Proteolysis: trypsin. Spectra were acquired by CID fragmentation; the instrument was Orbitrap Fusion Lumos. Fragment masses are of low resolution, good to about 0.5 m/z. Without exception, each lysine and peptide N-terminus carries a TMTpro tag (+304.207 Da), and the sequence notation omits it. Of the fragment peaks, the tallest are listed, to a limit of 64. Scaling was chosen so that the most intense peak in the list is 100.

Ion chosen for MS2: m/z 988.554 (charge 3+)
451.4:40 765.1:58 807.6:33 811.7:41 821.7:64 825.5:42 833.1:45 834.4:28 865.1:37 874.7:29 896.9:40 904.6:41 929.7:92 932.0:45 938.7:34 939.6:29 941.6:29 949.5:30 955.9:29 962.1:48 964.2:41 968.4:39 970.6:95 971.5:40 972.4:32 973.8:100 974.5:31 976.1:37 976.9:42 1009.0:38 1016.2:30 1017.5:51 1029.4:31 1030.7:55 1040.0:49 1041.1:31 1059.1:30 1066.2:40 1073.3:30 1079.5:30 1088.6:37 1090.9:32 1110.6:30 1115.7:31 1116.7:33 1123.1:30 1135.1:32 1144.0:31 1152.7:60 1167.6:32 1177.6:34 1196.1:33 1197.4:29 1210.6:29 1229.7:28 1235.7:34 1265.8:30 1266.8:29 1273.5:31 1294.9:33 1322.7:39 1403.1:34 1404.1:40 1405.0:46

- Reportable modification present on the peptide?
  Nope.

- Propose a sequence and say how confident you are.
  LSKPFEAFLSFALANTQDTVR (0.99)

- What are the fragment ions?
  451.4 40 n/a
765.1 58 b8++
807.6 33 n/a
811.7 41 n/a
821.7 64 b9++
825.5 42 n/a
833.1 45 n/a
834.4 28 n/a
865.1 37 b10++
874.7 29 n/a
896.9 40 n/a
904.6 41 y8+
929.7 92 n/a
932.0 45 n/a
938.7 34 b11++
939.6 29 n/a
941.6 29 n/a
949.5 30 n/a
955.9 29 n/a
962.1 48 n/a
964.2 41 n/a
968.4 39 n/a
970.6 95 n/a
971.5 40 n/a
972.4 32 n/a
973.8 100 n/a
974.5 31 n/a
976.1 37 n/a
976.9 42 n/a
1009.0 38 n/a
1016.2 30 n/a
1017.5 51 y9+
1029.4 31 n/a
1030.7 55 b13++
1040.0 49 n/a
1041.1 31 n/a
1059.1 30 n/a
1066.2 40 b14++
1073.3 30 n/a
1079.5 30 n/a
1088.6 37 y10+
1090.9 32 n/a
1110.6 30 n/a
1115.7 31 n/a
1116.7 33 n/a
1123.1 30 b15++
1135.1 32 n/a
1144.0 31 n/a
1152.7 60 n/a
1167.6 32 n/a
1177.6 34 n/a
1196.1 33 n/a
1197.4 29 n/a
1210.6 29 n/a
1229.7 28 n/a
1235.7 34 y11+
1265.8 30 n/a
1266.8 29 n/a
1273.5 31 n/a
1294.9 33 n/a
1322.7 39 y12+
1403.1 34 n/a
1404.1 40 n/a
1405.0 46 n/a

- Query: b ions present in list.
  b8, b9, b10, b11, b13, b14 and b15.

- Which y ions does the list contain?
  y8, y9, y10, y11 and y12.

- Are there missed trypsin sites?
  Count: 0.

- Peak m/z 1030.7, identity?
  The ion b13++ accounts for m/z 1030.7: the first 13 residues (LSKPFEAFLSFAL), charge 2+.